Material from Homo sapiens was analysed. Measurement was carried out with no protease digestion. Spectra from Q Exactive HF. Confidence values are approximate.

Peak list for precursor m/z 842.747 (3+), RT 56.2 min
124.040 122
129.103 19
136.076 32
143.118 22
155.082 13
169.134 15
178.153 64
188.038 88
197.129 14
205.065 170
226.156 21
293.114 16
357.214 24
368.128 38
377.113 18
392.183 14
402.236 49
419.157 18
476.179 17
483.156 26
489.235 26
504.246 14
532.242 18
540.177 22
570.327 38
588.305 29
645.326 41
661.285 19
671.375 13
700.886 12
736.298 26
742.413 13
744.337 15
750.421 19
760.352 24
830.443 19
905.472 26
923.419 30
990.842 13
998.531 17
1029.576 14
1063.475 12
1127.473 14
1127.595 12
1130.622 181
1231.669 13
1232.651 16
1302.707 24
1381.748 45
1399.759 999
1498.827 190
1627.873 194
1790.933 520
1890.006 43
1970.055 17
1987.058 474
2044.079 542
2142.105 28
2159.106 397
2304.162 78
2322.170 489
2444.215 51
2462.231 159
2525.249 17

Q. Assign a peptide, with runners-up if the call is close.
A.
1. GM(+15.99)YDGPVYEVPATPKYATPAPSAK (99%)

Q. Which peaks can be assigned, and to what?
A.
ion	m/z
y(1)-H2O	129.103
immonium Y	136.076
internal-GP	155.082
internal-PV-CO	169.134
internal-PV	197.129
b(2)	205.065
internal-PK	226.156
internal-YE	293.114
b(3)	368.128
internal-VYE	392.183
y(4)	402.236
b(4)-CH4SO	419.157
b(5)-CH4SO	476.179
b(4)	483.156
internal-PVYE	489.235
b(5)	540.177
y(6)	570.327
internal-PVYEV	588.305
y(7)	671.375
b(7)	736.298
y(8)	742.413
y(9)	905.472
b(10)-CH4SO	1063.475
b(10)	1127.473
y(11)	1130.622
y(12)	1231.669
y(13)	1302.707
y(14)-H2O	1381.748
y(14)	1399.759
y(15)	1498.827
y(16)	1627.873
y(17)	1790.933
y(18)	1890.006
y(19)	1987.058
y(20)	2044.079
y(21)	2159.106
y(22)-H2O	2304.162
y(22)	2322.170

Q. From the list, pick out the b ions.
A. b2, b3, b4, b5, b7 and b10.

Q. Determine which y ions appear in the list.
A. y4, y6, y7, y8, y9, y11, y12, y13, y14, y15, y16, y17, y18, y19, y20, y21 and y22.

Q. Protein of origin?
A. Dihydropyrimidinase-related protein 1 (CRMP1, Q14194), residues 497 to 520.

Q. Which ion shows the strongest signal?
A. m/z: 1399.759 | Ion: y(14) | Description: the last 14 residues (PATPKYATPAPSAK), charge 1+